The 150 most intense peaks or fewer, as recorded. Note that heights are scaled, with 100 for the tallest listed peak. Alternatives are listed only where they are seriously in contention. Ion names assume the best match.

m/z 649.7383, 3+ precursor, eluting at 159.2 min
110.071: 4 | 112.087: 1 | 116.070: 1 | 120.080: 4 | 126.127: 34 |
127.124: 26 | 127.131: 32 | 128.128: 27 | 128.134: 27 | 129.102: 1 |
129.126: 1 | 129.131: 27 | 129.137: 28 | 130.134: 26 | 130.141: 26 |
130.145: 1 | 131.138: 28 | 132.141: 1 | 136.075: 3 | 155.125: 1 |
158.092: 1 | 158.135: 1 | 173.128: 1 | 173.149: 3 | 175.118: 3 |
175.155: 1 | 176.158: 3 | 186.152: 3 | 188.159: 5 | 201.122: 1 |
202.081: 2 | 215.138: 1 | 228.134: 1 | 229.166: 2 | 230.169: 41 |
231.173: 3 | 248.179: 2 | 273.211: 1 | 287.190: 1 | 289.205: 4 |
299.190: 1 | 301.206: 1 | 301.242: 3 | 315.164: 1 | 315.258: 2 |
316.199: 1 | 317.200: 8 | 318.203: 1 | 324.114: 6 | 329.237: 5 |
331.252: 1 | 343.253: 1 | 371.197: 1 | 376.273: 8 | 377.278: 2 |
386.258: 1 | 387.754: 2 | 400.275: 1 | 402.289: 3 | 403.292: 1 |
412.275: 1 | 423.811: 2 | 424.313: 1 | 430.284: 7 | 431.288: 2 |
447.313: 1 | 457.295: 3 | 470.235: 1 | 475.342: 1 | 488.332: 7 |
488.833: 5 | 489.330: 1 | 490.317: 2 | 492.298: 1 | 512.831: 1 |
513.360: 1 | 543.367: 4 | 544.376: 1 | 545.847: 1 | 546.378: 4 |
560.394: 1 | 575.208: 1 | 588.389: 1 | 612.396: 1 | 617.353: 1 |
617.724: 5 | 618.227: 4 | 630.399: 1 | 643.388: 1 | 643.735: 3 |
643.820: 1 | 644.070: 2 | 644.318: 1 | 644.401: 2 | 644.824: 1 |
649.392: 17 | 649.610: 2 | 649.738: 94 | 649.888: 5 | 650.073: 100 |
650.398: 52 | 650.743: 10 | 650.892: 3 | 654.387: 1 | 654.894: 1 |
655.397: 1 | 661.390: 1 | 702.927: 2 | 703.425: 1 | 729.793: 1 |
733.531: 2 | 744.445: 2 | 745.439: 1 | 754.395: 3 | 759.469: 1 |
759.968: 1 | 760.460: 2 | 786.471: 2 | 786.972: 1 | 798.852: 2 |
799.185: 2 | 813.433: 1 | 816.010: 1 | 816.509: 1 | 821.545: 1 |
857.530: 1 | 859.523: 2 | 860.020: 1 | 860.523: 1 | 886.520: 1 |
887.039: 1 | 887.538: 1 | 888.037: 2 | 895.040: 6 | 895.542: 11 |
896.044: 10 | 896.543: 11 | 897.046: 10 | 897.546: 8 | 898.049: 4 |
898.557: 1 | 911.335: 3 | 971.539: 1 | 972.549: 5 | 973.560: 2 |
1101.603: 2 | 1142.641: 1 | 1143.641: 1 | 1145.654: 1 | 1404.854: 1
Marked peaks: y1 +K[+229.1629] = 376.273 | y2 +K[+229.1629] = 733.531 | y3++ +I = 423.811 | y4++ +E = 488.332 | y5++ +D = 545.847 | y8 +SNL = 1404.854 | y8++ = 702.927 | y9++ +L = 759.469 | y10++ +L = 816.010 | b1 +[+229.1629]-S = 317.200 | b2 +L = 430.284 | b3 +L = 543.367 | b4 +S = 630.399 | b5 +N = 744.445 | b6 +L = 857.530 | b7 +D = 972.549 | b8 +E = 1101.603 | b10++ +IK[+229.1629] = 786.471 | b2-H2O = 412.275 | b4-H2O = 612.396 | a1 = 289.205 | a2 = 402.289 | prec-H2O+++ = 643.735 | prec+++ = 649.738 | int(LSN) = 315.164 | intact tag = 230.169 | reporter ion = 126.127 | reporter ion = 127.124 | reporter ion = 127.131 | reporter ion = 128.128 | reporter ion = 128.134 | reporter ion = 129.126 | reporter ion = 129.131 | reporter ion = 129.137 | reporter ion = 130.134 | reporter ion = 130.141 | reporter ion = 130.145 | reporter ion = 131.138 | reporter ion isotope = 132.141 | intact tag isotope = 231.173 | b1 isotope = 318.203 | y1 isotope = 377.278 | a2 isotope = 403.292 | y3++ isotope = 424.313 | b2 isotope = 431.288 | y4++ isotope = 488.833 | y4++ 2nd isotope = 489.330 | b3 isotope = 544.376 | prec-H2O+++ isotope = 644.070 | prec-H2O+++ 2nd isotope = 644.401 | prec+++ isotope = 650.073 | y8++ isotope = 703.425 | y9++ isotope = 759.968 | b10++ isotope = 786.972 | y10++ isotope = 816.509 | b7 isotope = 973.560
Sequences that fit:
1. [+229.1629]-SLLSNLDEIK[+229.1629]K[+229.1629] [near certain, 99%]
PTMs: a TMT 6/10/11-plex tag on the N-terminus, a TMT 6/10/11-plex tag on K10 and a TMT 6/10/11-plex tag on K11; Formula: C79[13C]12H158N17[15N]3O25; Precursor mass error: -4.6 ppm; Matched intensity: 69%; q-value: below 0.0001; Neutral mass: 1946.193 Da; Residues the ladder does not order: none

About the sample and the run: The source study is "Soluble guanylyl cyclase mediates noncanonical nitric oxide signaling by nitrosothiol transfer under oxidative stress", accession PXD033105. Species in the dataset: Mus musculus and Rattus norvegicus. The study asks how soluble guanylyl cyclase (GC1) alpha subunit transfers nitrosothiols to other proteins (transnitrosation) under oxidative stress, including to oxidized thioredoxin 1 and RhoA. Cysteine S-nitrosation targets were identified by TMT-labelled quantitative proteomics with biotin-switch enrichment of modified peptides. Enzymatic digestion was performed using trypsin. Mass spectrometer used: Q Exactive HF.